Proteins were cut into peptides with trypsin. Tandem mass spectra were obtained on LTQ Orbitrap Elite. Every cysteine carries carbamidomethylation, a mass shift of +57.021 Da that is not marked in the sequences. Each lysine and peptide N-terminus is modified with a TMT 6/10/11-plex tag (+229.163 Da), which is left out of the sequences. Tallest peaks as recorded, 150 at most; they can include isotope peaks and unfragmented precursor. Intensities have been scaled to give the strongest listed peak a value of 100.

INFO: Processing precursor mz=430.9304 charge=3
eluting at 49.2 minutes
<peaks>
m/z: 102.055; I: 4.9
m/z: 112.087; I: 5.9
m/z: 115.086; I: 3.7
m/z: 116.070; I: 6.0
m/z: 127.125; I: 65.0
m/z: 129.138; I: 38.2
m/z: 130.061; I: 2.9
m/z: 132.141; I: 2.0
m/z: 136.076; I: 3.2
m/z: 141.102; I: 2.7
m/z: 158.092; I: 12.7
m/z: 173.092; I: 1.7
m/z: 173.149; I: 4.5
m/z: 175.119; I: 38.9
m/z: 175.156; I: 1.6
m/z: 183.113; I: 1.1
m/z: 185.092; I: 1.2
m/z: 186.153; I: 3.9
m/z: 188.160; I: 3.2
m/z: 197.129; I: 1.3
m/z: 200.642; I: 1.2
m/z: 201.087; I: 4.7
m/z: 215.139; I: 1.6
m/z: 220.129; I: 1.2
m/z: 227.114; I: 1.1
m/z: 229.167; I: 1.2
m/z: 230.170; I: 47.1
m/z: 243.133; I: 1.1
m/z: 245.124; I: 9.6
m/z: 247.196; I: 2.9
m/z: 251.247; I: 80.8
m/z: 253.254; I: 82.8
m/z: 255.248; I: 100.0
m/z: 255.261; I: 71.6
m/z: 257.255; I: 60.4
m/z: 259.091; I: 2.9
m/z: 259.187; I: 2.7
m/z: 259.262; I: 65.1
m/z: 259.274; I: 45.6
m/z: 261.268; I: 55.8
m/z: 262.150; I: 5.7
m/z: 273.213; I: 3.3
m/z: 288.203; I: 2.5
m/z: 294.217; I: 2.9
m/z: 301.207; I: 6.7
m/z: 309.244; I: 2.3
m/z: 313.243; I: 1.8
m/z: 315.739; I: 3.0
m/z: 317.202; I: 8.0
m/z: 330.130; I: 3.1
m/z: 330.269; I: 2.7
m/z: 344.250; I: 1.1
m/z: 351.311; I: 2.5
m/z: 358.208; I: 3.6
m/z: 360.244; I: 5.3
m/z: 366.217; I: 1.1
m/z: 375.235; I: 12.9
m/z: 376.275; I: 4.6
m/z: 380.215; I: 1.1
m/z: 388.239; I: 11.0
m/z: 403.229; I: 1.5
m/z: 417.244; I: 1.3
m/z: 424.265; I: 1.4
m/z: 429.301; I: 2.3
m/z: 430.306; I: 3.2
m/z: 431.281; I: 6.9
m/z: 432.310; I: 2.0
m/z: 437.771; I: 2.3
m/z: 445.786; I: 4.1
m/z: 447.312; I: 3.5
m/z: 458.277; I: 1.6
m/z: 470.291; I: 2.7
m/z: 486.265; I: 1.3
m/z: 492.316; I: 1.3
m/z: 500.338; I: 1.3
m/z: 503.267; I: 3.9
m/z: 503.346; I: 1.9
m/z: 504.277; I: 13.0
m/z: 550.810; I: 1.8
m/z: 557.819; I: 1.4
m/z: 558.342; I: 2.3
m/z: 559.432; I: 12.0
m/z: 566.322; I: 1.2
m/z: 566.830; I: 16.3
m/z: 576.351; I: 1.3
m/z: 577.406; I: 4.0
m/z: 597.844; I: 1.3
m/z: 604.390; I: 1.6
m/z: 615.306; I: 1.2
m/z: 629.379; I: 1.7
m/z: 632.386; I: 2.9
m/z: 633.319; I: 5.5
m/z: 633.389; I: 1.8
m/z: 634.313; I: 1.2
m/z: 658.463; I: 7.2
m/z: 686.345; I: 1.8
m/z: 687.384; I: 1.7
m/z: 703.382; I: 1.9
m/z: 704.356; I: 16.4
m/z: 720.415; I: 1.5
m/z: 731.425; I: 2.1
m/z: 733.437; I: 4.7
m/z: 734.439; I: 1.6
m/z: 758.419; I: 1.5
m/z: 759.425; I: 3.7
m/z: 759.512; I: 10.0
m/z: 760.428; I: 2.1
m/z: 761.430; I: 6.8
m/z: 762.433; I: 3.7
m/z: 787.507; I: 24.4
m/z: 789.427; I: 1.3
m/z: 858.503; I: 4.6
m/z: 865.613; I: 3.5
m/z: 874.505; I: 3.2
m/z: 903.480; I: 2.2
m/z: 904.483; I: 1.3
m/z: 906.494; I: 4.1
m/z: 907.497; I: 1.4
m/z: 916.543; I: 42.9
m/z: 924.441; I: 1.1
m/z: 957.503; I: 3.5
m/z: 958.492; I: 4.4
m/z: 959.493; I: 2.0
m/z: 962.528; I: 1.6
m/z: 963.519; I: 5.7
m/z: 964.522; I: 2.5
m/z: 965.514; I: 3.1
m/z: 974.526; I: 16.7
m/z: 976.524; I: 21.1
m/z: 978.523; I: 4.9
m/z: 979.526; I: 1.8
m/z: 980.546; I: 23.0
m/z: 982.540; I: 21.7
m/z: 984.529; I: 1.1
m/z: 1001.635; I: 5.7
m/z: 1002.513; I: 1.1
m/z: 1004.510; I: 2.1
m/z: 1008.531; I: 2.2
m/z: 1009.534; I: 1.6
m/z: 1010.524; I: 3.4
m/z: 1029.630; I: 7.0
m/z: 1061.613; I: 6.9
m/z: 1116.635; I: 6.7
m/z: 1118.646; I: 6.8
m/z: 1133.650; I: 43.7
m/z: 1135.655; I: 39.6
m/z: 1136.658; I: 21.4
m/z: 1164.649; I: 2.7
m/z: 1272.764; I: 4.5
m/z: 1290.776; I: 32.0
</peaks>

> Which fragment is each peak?
175.119: y1+ +R, 262.150: y2+ +S, 375.235: y3+ +L, 504.277: y4+ +E, 633.319: y5+ +E, 704.356: y6+ +A, 294.217: b1++ +K, 658.463: b2+ +A, 787.507: b3+ +E, 916.543: b4+ +E, 1029.630: b5+ +L, 158.092: y1-NH3+, 245.124: y2-NH3+, 358.208: y3-NH3+, 486.265: y4-H2O+, 615.306: y5-H2O+, 686.345: y6-H2O+, 559.432: a1+, 759.512: a3+, 1001.635: a5+, 1290.776: parent+, 102.055: imm E, 112.087: imm R-NH3, 230.170: cleaved tag, 127.125: reporter ion, 129.138: reporter ion

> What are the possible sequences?
KAEELSR
Certainty: 0.99

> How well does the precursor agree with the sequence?
Error in ppm: -1.2 (calculated m/z 430.9309).

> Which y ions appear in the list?
y1, y2, y3, y4, y5 and y6.